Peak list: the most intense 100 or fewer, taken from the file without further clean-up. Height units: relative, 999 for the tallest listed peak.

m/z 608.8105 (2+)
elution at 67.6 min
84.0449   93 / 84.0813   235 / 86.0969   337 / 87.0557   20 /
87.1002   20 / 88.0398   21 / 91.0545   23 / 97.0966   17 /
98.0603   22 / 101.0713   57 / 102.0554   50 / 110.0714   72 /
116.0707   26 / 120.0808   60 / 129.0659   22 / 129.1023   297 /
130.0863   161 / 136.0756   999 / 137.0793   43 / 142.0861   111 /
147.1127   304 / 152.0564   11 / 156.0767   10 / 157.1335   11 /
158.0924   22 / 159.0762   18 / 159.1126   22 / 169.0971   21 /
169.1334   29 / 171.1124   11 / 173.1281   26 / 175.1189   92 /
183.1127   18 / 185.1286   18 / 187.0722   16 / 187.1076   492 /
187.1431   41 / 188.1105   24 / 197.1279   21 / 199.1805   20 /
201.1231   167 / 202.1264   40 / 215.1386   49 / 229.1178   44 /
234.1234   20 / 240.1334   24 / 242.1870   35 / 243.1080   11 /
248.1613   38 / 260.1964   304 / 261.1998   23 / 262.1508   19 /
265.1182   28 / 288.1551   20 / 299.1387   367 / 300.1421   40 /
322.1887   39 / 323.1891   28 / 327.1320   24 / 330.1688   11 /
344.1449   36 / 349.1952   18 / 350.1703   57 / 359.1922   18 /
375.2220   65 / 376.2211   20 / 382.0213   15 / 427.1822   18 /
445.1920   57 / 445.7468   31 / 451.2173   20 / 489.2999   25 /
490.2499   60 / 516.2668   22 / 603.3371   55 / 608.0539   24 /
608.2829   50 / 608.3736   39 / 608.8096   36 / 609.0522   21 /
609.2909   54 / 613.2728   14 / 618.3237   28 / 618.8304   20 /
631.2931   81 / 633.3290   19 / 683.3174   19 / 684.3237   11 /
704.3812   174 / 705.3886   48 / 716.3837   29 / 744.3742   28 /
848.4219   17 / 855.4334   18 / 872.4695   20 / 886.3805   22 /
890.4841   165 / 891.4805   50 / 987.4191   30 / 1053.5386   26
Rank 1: YYK(cm)TIDDLK
Assignment confidence: more likely than not
Observed mass: 1215.606 Da
Annotated peaks: immonium K-NH3 at 84.0813; immonium L/I at 86.0969; immonium L/I M+1 at 87.1002; immonium D at 88.0398; y1-H2O at 129.1023; y1-NH3 at 130.0863; immonium Y at 136.0756; immonium Y M+1 at 137.0793; y1 at 147.1127; TI-CO internal at 187.1431; TI-H2O internal at 197.1279; ID-CO internal at 201.1231; ID-CO internal M+1 at 202.1264; TI internal at 215.1386; ID internal at 229.1178; y2-H2O at 242.1870; y2 at 260.1964; y2 M+1 at 261.1998; K(cm)T internal at 288.1551; a2 at 299.1387; a2 M+1 at 300.1421; b2 at 327.1320; IDD internal at 344.1449; YK(cm) internal at 350.1703; y3 at 375.2220; TIDD internal at 445.1920; y7++ at 445.7468; YK(cm)T internal at 451.2173; y4 at 490.2499; K(cm)TID internal at 516.2668; y5 at 603.3371; p++ at 608.8096; y6 at 704.3812; y6 M+1 at 705.3886; y7-H2O at 872.4695; y7 at 890.4841; y7 M+1 at 891.4805; y8 at 1053.5386

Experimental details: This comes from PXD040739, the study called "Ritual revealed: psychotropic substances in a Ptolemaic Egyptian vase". Proteomic analysis of residues from an archaeological Ptolemaic Egyptian vase, to identify the ingredients of a ritual drink, alongside ancient DNA, metabolomics and synchrotron analyses. A single pulverized vase sample was processed by two preparations: direct peptide extraction and SDS protein digestion. Pulverized pottery (25 mg) extracted with TEAB, 50% acetonitrile and acetonitrile, then C18 desalted; or digested with trypsin on S-Trap after 5% SDS lysis. LC-MS/MS on a Q Exactive Plus. Sample details: material: archaeological vase residue (pulverized pottery); extract: SDS digest with trypsin (S-Trap). Protease: trypsin. The peptide ions were fragmented by HCD; the mass spectrometer was Q Exactive Plus.